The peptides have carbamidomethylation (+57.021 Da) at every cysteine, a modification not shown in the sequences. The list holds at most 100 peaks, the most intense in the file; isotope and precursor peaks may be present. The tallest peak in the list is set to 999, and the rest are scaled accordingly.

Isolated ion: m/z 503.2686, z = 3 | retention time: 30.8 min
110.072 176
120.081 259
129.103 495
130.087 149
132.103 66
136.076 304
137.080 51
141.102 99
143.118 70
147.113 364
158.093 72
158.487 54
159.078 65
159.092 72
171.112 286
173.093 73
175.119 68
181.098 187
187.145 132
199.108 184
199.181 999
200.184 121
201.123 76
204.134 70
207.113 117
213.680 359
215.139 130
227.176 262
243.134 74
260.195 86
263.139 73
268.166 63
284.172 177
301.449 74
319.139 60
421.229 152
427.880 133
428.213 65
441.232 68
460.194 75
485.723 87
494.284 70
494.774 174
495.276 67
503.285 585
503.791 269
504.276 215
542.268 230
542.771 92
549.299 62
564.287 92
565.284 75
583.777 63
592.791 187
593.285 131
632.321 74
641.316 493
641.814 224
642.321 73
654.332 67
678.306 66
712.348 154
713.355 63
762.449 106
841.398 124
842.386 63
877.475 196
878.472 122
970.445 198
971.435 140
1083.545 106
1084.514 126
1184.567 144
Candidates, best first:
- IIPTLEEYQHHK	confident, 99%
PTMs: none
Elemental formula: C69H106N18O20
Theoretical neutral mass: 1506.7831 Da
Error: +0.6 ppm
Share of listed intensity explained: 59%
Cleavages seen: 10 of 11
Source protein: Heterogeneous nuclear ribonucleoprotein K (hnrnpk, F1QWB4)
Species: Danio rerio
Order not fixed by the main ion series: none
Ion assignments: 110.072: Imm-H | 129.103: y1-H2O+ | 130.087: y1-NH3+ | 136.076: Imm-Y | 137.080: Imm-Y M+1 | 147.113: y1+ | 171.112: int(PT-CO) | 181.098: int(PT-H2O) | 187.145: int(TL-CO) | 199.108: int(PT) | 199.181: a2+ | 200.184: a2+ M+1 | 215.139: int(TL) | 227.176: b2+ | 243.134: int(LE) | 284.172: y2+ | 421.229: y3+ | 427.880: y10+++ | 428.213: y10+++ M+1 | 441.232: int(PTLE) | 485.723: y7++ | 542.268: y8++ | 542.771: y8++ M+1 | 549.299: y4+ | 583.777: y9-H2O++ | 592.791: y9++ | 632.321: y10-H2O++ | 641.316: y10++ | 641.814: y10++ M+1 | 642.321: y10++ M+2 | 712.348: y5+ | 713.355: y5+ M+1 | 841.398: y6+ | 970.445: y7+ | 1184.567: y9+

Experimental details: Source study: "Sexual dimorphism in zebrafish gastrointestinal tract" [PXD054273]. Material from Danio rerio was analysed. Protease used: trypsin. Fragment spectra were generated by HCD and measured on Q Exactive HF.